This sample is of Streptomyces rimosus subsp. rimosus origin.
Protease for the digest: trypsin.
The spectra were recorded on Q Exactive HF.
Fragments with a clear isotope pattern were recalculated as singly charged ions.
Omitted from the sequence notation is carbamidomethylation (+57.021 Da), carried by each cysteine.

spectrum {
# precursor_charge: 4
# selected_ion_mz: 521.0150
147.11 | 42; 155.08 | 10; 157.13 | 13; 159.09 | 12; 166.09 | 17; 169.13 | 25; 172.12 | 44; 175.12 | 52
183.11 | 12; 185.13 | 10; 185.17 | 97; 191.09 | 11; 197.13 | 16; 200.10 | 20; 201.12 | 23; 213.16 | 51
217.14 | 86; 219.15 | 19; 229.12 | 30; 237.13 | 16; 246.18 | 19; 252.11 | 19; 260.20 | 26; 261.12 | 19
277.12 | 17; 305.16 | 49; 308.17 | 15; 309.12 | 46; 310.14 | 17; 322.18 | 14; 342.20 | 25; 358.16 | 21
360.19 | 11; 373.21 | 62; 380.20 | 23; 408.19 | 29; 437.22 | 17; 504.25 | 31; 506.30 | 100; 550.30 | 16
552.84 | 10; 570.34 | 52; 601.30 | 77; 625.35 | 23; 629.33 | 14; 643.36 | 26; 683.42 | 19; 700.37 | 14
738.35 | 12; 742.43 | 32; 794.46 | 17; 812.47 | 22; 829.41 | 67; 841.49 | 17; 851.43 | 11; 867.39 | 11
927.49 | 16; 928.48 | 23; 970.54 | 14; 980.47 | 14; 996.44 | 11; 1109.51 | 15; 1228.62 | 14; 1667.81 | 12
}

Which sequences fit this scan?
MLAVHETAEEEVVHPYVK (99%)

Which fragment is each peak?
y4 506.30; a2 217.14; y1 147.11; y6 742.43; y5 643.36; EEV internal 358.16; y2 246.18; y7 841.49; AVHE internal 437.22; AVH internal 308.17; y8 970.54; y10 1228.62; y5(2+) 322.18; PYV internal 360.19

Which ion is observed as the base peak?
m/z 506.30 represents y4, namely the last 4 residues (PYVK), charge 1+.